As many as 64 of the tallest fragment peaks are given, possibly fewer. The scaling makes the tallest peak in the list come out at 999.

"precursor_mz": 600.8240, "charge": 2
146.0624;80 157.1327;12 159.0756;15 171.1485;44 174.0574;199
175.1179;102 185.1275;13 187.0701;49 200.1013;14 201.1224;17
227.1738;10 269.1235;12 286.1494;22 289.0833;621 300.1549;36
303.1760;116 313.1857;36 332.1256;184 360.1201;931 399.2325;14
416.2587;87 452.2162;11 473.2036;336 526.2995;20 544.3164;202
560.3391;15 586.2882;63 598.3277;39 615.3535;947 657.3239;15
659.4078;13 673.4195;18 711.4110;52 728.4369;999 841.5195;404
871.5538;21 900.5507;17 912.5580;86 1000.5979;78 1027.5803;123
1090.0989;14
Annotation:
175.1179,y1+ +R
303.1760,y2+ +Q
416.2587,y3+ +L
544.3164,y4+ +Q
615.3535,y5+ +A
728.4369,y6+ +I
841.5195,y7+ +L
912.5580,y8+ +A
1027.5803,y9+ +D
174.0574,b1+ +[+42.0106]-M
289.0833,b2+ +D
360.1201,b3+ +A
473.2036,b4+ +L
586.2882,b5+ +I
657.3239,b6+ +A
286.1494,y2-NH3+
399.2325,y3-NH3+
598.3277,y5-NH3+
711.4110,y6-NH3+
146.0624,a1+
332.1256,a3+
157.1327,AL-CO internal
159.0756,DA-CO internal
185.1275,AL internal
187.0701,DA internal
200.1013,AQ internal
227.1738,LI internal
300.1549,DAL internal
313.1857,IAQ internal
Best match: [+42.0106]-MDALIAQLQR
Confidence in the match: low, 50%
Lower-ranked matches: [+42.0106]-MDALIAQIQR [low, 50%]
These differ only by I and L, which have the same mass.
Precursor neutral mass: 1199.633 Da

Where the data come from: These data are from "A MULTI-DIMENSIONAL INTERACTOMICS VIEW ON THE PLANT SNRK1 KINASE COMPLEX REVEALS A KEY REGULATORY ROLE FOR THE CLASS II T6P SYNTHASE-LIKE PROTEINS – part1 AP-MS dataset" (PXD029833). This sample is of Arabidopsis thaliana origin. Digestion protease: trypsin.